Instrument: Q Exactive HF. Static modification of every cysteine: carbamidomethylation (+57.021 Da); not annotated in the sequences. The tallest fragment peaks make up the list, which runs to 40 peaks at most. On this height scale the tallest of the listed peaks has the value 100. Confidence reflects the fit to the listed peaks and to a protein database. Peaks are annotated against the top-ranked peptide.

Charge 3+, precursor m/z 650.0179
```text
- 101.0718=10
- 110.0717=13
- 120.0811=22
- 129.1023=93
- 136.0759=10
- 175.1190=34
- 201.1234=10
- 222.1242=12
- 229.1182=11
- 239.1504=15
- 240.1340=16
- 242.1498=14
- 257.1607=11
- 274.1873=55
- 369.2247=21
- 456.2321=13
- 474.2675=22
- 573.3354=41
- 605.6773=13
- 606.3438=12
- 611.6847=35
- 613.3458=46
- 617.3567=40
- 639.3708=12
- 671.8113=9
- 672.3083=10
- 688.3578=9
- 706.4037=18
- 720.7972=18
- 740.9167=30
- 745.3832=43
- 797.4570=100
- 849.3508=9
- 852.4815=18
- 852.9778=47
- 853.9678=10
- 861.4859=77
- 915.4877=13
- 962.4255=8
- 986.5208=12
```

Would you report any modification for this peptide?
Yes. To report: phosphorylation on S4.

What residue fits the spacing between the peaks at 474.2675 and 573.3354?
The step is 99.0679; valine (V) has residue mass 99.0684 and matches it.

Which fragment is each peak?
y1: 175.1190
y2: 274.1873
y4: 474.2675
y5: 573.3354
y6: 688.3578
y7: 745.3832
y9: 915.4877
y10: 986.5208
y14(2+): 706.4037
b2: 257.1607
y15-H3PO4(2+): 740.9167
y16-H3PO4(2+): 797.4570
y17-H3PO4(2+): 861.4859
b2-H2O: 239.1504
b2-NH3: 240.1340
b2-H2O(2+): 120.0811
b13-H3PO4(2+): 639.3708
parent-H3PO4(3+): 617.3567
internal EV-CO: 201.1234
internal EV: 229.1182
internal QI: 242.1498
imm. Q: 101.0718

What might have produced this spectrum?
  KQIS(ph)VRGLAGLGDVAEVR [almost certain, 99%]

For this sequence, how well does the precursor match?
The calculated m/z comes out at 650.0174, for an error of +0.8 ppm.

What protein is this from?
Glycogen phosphorylase, brain form (PYGB, P11216), residues 12 to 29.